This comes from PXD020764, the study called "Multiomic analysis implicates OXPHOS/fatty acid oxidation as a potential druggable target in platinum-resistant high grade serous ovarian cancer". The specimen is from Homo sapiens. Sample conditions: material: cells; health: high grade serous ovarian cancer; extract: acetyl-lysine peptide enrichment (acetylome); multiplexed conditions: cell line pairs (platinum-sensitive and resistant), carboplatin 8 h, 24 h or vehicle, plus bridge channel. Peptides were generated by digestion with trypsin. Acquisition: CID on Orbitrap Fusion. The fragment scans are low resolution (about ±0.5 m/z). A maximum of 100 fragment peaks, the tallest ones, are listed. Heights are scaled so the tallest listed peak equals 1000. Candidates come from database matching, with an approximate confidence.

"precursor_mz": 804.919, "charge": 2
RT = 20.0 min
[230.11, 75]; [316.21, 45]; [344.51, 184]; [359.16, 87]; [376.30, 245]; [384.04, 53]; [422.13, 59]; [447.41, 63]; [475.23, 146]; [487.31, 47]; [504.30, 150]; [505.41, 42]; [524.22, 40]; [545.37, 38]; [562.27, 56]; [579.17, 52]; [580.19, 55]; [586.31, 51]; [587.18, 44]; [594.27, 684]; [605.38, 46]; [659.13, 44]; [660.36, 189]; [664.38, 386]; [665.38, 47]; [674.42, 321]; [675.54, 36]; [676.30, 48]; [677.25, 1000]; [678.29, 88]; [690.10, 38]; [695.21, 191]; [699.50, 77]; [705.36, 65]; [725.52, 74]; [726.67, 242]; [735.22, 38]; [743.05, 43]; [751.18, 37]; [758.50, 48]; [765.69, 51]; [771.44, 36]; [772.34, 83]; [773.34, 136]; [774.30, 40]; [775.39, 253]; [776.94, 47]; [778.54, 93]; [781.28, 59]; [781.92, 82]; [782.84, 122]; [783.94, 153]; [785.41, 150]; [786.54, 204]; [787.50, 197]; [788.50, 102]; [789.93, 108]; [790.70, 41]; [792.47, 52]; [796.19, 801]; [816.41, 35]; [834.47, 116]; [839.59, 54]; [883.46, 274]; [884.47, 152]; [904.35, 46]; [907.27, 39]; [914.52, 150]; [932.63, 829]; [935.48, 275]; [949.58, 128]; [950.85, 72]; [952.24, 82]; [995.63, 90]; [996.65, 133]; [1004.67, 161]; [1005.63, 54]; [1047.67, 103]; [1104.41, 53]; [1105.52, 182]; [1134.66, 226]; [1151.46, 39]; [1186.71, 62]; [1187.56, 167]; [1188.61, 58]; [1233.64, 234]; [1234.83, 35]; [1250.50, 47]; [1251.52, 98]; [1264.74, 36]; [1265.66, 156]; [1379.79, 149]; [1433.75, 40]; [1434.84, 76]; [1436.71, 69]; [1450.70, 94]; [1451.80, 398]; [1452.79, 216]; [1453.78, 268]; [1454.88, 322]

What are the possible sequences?
(tmt)-NMSDEEK(ac)QK(tmt)
Probability: 99%
Alternatives: none

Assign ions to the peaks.
mz,ion
376.30,y1
504.30,y2
674.42,y3
932.63,y5
1047.67,y6
1134.66,y7
1265.66,y8
475.23,b2
562.27,b3
677.25,b4
935.48,b6
1105.52,b7
1233.64,b8
487.31,y2-NH3
786.54,y4-NH3
545.37,b3-NH3
660.36,b4-NH3
316.21,a1
447.41,a2
796.19,parent-H2O^2+
505.41,y2 isotope
675.54,y3 isotope
678.29,b4 isotope
1234.83,b8 isotope

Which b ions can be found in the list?
b2, b3, b4, b6, b7 and b8.